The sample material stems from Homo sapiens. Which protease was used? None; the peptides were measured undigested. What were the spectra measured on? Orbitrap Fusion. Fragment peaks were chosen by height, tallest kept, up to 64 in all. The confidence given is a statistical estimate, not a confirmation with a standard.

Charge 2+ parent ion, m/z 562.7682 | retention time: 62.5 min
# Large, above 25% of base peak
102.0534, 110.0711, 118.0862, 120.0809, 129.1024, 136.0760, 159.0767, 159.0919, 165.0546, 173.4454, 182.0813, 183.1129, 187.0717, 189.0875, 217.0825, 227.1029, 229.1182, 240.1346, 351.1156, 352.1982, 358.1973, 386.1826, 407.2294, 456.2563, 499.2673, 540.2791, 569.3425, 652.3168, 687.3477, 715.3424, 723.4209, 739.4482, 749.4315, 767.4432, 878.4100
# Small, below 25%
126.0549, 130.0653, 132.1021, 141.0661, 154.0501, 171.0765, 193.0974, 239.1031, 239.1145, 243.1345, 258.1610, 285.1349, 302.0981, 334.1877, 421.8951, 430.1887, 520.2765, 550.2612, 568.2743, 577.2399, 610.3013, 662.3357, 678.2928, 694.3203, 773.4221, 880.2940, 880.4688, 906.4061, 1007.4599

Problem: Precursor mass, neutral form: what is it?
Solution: It is 1123.522 Da, since (m/z − 1.00728) × 2 gives that value.

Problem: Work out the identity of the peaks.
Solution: {"imm. H": 110.07, "y1": 118.09, "imm. F": 120.08, "imm. Y": 136.08, "a2": 189.09, "b2": 217.08, "y2-H2O": 229.12, "LTH-H2O internal": 334.19, "LTH internal": 352.20, "THF internal": 386.18, "LTHF internal": 499.27, "a5": 540.28, "b5-H2O": 550.26, "b5": 568.27, "HFYE internal": 577.24, "a6": 687.35, "y5": 694.32, "b6": 715.34, "b7": 878.41, "b8": 1007.46}

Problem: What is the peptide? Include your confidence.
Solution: {"SELTHFYEV": "99%"}

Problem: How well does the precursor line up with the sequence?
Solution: The calculated m/z equals 562.7666; accordingly, the error equals +2.9 ppm.